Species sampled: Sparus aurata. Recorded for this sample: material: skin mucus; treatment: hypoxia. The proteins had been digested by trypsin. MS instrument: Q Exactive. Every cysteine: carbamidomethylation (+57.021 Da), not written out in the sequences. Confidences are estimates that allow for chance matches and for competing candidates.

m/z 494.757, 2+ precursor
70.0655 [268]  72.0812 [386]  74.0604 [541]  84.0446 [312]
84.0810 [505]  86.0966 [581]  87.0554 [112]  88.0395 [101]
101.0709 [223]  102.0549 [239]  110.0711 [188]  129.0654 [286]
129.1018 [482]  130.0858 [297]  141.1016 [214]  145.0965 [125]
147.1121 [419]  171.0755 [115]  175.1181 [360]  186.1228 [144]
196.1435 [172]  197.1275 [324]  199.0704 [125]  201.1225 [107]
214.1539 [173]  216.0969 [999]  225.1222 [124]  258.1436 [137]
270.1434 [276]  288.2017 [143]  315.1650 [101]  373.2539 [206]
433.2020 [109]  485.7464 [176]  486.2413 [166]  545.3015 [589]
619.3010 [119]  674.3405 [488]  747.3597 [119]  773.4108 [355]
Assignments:
y1+	175.1181
y3+	373.2539
y5+	545.3015
y6+	674.3405
y7+	773.4108
b2+	216.0969
b3+	315.1650
b2-NH3+	199.0704
a1+	74.0604
precursor-H2O++	485.7464
precursor-NH3++	486.2413
Imm-V	72.0812
Imm-E-H2O	84.0446
Imm-N	87.0554
Imm-D	88.0395
Imm-E	102.0549
Shortlist:
1. TNVEGDVVR - 99%
Calculated mass: 987.4985 Da
Intensity explained: 48%
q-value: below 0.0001
Source protein: Keratin 99 (LOC115581206, A0A671TU92)
Precursor neutral mass: 987.499 Da